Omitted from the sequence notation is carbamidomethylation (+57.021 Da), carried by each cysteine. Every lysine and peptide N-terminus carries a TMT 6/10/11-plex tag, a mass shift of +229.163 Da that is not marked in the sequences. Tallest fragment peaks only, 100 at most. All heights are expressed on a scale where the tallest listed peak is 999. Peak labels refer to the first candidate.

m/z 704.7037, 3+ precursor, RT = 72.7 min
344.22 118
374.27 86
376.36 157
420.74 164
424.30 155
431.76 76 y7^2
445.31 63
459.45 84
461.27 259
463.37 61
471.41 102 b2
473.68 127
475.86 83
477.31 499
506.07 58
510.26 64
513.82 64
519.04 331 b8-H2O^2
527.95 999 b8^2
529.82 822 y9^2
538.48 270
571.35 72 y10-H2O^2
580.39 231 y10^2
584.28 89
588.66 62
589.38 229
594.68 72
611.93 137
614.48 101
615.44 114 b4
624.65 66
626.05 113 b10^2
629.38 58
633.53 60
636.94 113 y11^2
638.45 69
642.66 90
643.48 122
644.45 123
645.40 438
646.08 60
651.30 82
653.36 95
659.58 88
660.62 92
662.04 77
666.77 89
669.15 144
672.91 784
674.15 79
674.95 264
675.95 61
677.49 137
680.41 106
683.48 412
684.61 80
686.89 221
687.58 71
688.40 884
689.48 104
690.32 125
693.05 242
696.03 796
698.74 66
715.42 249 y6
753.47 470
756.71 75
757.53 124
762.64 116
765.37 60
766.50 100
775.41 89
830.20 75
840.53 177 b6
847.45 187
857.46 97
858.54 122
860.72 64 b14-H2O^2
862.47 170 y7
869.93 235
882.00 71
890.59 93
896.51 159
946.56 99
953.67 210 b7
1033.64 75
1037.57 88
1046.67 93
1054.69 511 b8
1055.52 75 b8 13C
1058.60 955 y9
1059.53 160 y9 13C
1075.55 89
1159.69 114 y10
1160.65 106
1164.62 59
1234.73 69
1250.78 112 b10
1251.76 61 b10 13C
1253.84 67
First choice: IQSGPQITPVM(+15.99)PENAER (prob. 90%)
Mods: oxidation on M11
Chemical formula: C87[13C]4H151N24[15N]O30S
Mass error: +0.4 ppm
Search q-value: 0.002
Protein's organism: Homo sapiens
Neutral mass: 2111.089 Da

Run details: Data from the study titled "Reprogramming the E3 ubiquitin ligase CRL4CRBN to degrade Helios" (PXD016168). The sample material stems from Homo sapiens. Sample conditions: run type: fraction series; strain: Jurkat; material: cells; health: T-cell acute lymphoblastic leukemia cell line; time: 4 hours; tmt channels: vehicle (DMSO) x3, ALV1 1 µM, ALV2 1 µM; fraction: 18. Proteins were subjected to digestion with trypsin. Acquisition: CID on Orbitrap Fusion Lumos. Fragments were measured at unit resolution, so match them within 0.5 m/z.